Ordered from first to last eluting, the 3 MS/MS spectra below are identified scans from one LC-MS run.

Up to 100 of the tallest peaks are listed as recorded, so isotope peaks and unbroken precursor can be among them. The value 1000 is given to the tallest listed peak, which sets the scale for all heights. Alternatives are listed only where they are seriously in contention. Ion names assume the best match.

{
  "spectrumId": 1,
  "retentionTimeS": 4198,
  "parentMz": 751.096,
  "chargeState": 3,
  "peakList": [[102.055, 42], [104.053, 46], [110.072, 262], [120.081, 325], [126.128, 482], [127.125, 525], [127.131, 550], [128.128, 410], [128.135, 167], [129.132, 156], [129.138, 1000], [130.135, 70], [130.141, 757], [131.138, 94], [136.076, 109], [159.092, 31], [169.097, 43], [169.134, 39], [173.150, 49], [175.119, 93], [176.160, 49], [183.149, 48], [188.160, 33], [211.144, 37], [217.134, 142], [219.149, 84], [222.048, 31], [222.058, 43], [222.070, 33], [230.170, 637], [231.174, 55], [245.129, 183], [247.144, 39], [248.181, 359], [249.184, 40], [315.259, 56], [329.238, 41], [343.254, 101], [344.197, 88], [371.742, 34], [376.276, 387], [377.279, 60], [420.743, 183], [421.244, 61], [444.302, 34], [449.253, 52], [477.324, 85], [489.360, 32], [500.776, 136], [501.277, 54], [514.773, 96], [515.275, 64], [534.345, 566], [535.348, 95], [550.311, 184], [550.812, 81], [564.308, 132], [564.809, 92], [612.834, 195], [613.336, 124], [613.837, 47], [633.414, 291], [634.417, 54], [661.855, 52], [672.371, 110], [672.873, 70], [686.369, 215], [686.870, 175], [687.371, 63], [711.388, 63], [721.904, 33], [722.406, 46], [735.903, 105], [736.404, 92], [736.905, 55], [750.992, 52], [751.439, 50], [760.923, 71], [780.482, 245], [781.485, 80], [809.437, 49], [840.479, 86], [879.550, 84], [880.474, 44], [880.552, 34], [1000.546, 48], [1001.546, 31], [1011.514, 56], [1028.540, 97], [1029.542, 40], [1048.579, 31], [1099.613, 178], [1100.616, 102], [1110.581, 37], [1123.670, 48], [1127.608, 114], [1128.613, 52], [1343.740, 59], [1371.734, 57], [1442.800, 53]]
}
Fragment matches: 102.055 imm(E), 104.053 imm(M), 120.081 imm(F), 126.128 reporter ion, 127.125 reporter ion, 127.131 reporter ion, 128.128 reporter ion, 128.135 reporter ion, 129.132 reporter ion, 129.138 reporter ion, 130.135 reporter ion, 130.141 reporter ion, 131.138 reporter ion, 217.134 int PF-28, 219.149 int FV-28, 230.170 whole tag, 231.174 whole tag 13C, 245.129 int PF, 247.144 int FV, 315.259 a1, 343.254 b1, 344.197 int VPF, 376.276 y1, 377.279 y1 13C, 420.743 b5^2+, 421.244 b5^2+ 13C, 449.253 b6^2+, 477.324 y2, 514.773 b7^2+, 515.275 b7^2+ 13C, 534.345 y3, 535.348 y3 13C, 564.308 b8^2+, 564.809 b8^2+ 13C, 612.834 b9^2+, 613.336 b9^2+ 13C, 613.837 b9^2+ 13C2, 633.414 y4, 634.417 y4 13C, 686.369 b10^2+, 686.870 b10^2+ 13C, 687.371 b10^2+ 13C2, 735.903 b11^2+, 736.404 b11^2+ 13C, 736.905 b11^2+ 13C2, 780.482 y5, 781.485 y5 13C, 809.437 b12^2+, 840.479 b5, 879.550 y6, 880.474 b6-17, 880.552 y6 13C, 1000.546 a7, 1001.546 a7 13C, 1011.514 b7-17, 1028.540 b7, 1029.542 b7 13C, 1099.613 a8, 1100.616 a8 13C, 1110.581 b8-17, 1123.670 y8, 1127.608 b8, 1128.613 b8 13C, 1343.740 a10, 1371.734 b10
Putative peptide: (tmt)-LPREDGMVPFVFVGTK(tmt) at M+1
Chance of being right: 0.99
Chemical formula: C99[13C]8H170N22[15N]2O26S; Precursor neutral mass: 2250.266 Da (M+1 peak); Stretches of unproven order: P2-D5

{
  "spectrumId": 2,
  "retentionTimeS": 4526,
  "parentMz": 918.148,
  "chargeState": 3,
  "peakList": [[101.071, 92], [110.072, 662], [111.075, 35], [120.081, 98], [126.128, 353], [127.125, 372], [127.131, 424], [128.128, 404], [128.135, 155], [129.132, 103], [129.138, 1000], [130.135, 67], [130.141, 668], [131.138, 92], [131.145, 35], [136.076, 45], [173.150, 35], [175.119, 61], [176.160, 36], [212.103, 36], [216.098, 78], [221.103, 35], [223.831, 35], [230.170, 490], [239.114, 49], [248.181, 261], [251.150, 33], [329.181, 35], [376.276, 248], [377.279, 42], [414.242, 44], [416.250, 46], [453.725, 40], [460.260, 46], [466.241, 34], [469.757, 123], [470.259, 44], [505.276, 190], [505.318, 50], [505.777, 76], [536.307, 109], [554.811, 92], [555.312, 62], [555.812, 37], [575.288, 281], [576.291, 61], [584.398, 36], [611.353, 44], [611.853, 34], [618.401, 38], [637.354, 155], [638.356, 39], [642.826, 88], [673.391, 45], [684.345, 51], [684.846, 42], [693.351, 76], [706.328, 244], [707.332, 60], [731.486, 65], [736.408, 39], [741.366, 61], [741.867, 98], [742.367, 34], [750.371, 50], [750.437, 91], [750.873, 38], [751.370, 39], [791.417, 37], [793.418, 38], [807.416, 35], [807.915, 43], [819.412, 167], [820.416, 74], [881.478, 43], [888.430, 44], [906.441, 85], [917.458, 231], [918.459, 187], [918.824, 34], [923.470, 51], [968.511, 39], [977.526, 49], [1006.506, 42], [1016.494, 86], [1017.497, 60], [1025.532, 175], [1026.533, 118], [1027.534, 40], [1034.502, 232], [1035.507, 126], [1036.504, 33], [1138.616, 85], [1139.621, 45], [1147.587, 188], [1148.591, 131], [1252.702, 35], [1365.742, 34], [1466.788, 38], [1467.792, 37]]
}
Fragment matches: 101.071 imm(Q), 110.072 imm(H), 111.075 imm(H) 13C, 126.128 reporter ion, 127.125 reporter ion, 127.131 reporter ion, 128.128 reporter ion, 128.135 reporter ion, 129.132 reporter ion, 129.138 reporter ion, 130.135 reporter ion, 130.141 reporter ion, 131.138 reporter ion, 131.145 reporter ion, 216.098 int SQ, 221.103 int HT-18, 230.170 whole tag, 239.114 int HT, 251.150 int LH, 329.181 int ISQ, 376.276 y1, 377.279 y1 13C, 460.260 b2, 466.241 int SQLH, 536.307 y2, 575.288 b3, 576.291 b3 13C, 637.354 y3, 638.356 y3 13C, 642.826 b9^2+, 684.345 b10-18^2+, 684.846 b10-18^2+ 13C, 693.351 b10^2+, 706.328 b4, 707.332 b4 13C, 741.366 b11-18^2+, 741.867 b11-18^2+ 13C, 742.367 b11-18^2+ 13C2, 750.371 b11^2+, 750.437 y4, 750.873 b11^2+ 13C, 751.370 b11^2+ 13C2, 791.417 a5, 793.418 y12-18^2+, 807.416 y19^3+, 819.412 b5, 820.416 b5 13C, 881.478 y5, 888.430 b6-18, 906.441 b6, 968.511 y6, 1006.506 a7, 1016.494 b7-18, 1017.497 b7-18 13C, 1025.532 y7, 1026.533 y7 13C, 1027.534 y7 13C2, 1034.502 b7, 1035.507 b7 13C, 1036.504 b7 13C2, 1138.616 y8, 1139.621 y8 13C, 1147.587 b8, 1148.591 b8 13C, 1365.742 y10, 1466.788 y11, 1467.792 y11 13C
Putative peptide: (tmt)-TEDMISQLHTNLLGSMLTC(cam)K(tmt) at M+2
Chance of being right: 0.99
Chemical formula: C111[13C]8H202N28[15N]2O37S3; Precursor neutral mass: 2751.422 Da (M+2 peak); Stretches of unproven order: none

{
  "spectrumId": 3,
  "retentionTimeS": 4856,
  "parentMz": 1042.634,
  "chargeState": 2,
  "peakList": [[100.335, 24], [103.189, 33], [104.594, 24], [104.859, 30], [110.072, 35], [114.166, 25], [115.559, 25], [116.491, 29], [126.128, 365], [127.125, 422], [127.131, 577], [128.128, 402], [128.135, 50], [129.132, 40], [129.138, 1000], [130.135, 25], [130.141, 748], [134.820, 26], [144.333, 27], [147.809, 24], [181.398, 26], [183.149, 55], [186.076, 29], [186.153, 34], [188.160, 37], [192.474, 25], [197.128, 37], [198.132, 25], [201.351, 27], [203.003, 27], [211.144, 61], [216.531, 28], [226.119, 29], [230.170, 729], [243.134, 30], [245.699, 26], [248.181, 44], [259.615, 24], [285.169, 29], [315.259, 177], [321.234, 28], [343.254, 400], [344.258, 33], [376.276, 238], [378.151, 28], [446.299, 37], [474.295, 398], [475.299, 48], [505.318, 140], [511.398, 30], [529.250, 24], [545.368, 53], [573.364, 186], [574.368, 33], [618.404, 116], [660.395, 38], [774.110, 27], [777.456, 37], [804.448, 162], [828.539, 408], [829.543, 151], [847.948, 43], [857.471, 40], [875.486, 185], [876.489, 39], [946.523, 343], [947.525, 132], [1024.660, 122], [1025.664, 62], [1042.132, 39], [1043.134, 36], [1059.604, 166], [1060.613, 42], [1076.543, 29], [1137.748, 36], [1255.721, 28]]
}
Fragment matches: 126.128 reporter ion, 127.125 reporter ion, 127.131 reporter ion, 128.128 reporter ion, 128.135 reporter ion, 129.132 reporter ion, 129.138 reporter ion, 130.135 reporter ion, 130.141 reporter ion, 183.149 int LP-28, 197.128 int PV, 211.144 int LP, 230.170 whole tag, 243.134 int LE, 315.259 a1, 343.254 b1, 344.258 b1 13C, 376.276 y1, 446.299 a2, 474.295 b2, 475.299 b2 13C, 505.318 y2, 545.368 a3, 573.364 b3, 574.368 b3 13C, 618.404 y3, 660.395 b4, 804.448 b6, 828.539 y5, 829.543 y5 13C, 857.471 b7-18, 875.486 b7, 876.489 b7 13C, 946.523 b8, 947.525 b8 13C, 1024.660 y7, 1025.664 y7 13C, 1042.132 p^2+, 1059.604 b9, 1060.613 b9 13C, 1137.748 y8, 1255.721 b11
Putative peptide: (tmt)-LMVSGSAALPVPLLEK(tmt) at M+1
Chance of being right: 0.99
Chemical formula: C90[13C]8H169N19[15N]2O25S; Precursor neutral mass: 2083.253 Da (M+1 peak); Stretches of unproven order: G5-S6, P10-V11, P12-L13

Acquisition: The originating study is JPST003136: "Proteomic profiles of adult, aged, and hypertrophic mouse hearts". This one is from Mus musculus. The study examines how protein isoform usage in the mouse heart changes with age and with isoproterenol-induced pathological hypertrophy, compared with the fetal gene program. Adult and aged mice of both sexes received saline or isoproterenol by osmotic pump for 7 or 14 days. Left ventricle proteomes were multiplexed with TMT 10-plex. Experimental condition: strain: C57BL/6J; material: heart left ventricle. Cleaved with trypsin. Recorded with HCD fragmentation (instrument: Q Exactive).